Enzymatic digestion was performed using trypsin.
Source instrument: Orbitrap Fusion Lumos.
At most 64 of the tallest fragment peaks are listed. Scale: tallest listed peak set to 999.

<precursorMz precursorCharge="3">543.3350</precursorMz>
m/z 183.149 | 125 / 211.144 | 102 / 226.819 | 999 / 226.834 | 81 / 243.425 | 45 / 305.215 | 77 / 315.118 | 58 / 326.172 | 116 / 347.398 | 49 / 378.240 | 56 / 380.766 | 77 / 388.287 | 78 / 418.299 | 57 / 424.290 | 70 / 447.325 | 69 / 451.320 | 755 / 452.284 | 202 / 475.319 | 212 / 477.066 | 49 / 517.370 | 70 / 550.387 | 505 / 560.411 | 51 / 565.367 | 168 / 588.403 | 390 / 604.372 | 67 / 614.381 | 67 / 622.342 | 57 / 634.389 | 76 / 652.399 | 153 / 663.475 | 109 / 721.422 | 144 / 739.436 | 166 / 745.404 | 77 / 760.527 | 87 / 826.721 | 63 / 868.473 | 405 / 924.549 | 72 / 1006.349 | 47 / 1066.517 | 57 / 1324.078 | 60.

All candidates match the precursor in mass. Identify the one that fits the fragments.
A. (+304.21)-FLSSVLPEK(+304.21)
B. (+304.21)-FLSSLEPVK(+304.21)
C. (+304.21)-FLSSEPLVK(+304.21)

Candidate C. Count of matched b and y ions: 5 for A, 6 for B and 10 for C.

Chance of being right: 0.99
Peak labels: internal PL-CO at 183.149, internal PL at 211.144, whole tag at 305.215, y4²⁺ at 380.766, a1 at 424.290, y1 at 451.320, b1 at 452.284, y2 at 550.387, b2 at 565.367, b3-H2O at 634.389, b3 at 652.399, y3 at 663.475, b4-H2O at 721.422, b4 at 739.436, y4 at 760.527, b5 at 868.473